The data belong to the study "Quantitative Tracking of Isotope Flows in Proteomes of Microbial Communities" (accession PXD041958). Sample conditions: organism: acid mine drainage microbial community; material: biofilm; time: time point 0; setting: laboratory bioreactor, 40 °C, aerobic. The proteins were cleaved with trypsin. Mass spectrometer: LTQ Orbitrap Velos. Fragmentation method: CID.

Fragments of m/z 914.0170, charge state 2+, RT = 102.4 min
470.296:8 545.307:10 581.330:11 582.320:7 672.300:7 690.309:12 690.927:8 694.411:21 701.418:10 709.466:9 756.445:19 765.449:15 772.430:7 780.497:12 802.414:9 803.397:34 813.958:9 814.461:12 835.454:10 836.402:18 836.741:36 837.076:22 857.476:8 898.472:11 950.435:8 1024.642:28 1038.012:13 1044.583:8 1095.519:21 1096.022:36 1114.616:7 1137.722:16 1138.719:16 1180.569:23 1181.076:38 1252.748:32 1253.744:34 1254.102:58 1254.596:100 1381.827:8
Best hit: ISN(+0.98)MKDLLPILEQIAK
Certainty: secure, 99%
Alternative assignments: none close
Modifications: deamidation on N3; Elemental formula: C82H143N19O25S; Monoisotopic mass: 1826.0223 Da; Explained intensity: 38%; Cleavages seen: 8 of 15; Precursor neutral mass: 1826.019 Da; Stretches of unproven order: L8-I10, L11-K16
Ion assignments:
470.296  KDLL internal
581.330  PILEQ internal
672.300  b6-H2O
690.309  b6
690.927  y12++
694.411  PILEQI internal
701.418  y6
756.445  y13++
803.397  b7
813.958  y14++
814.461  y14++ M+1
857.476  y15++
898.472  b8-H2O
1024.642  y9
1137.722  y10
1138.719  y10 M+1
1252.748  y11
1253.744  y11 M+1